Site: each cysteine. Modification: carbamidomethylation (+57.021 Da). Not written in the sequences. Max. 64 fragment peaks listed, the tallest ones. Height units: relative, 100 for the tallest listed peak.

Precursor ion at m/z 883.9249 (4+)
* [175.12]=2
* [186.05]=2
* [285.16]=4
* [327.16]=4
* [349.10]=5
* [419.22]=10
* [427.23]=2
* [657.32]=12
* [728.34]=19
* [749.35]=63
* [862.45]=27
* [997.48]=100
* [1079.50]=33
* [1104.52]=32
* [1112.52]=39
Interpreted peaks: 175.12 [y1]; 285.16 [b4]; 728.34 [y5]; 997.48 [y8]
Possible identities:
1) AAAAPAKPAKEADGPALEDDSTEITDPTAYFENR - uncertain, 60%
2) none of these - uncertain, 40%
Neutral mass: 3531.670 Da

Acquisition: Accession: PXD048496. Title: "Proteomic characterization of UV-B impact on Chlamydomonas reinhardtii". The sample originates from Chlamydomonas reinhardtii. Experimental condition: material: cells, membrane-enriched pellet; treatment: control (UV-B blocked); time: 16 h; medium: High Salt Medium. Proteins were proteolysed with trypsin. The spectra were recorded on Q Exactive HF.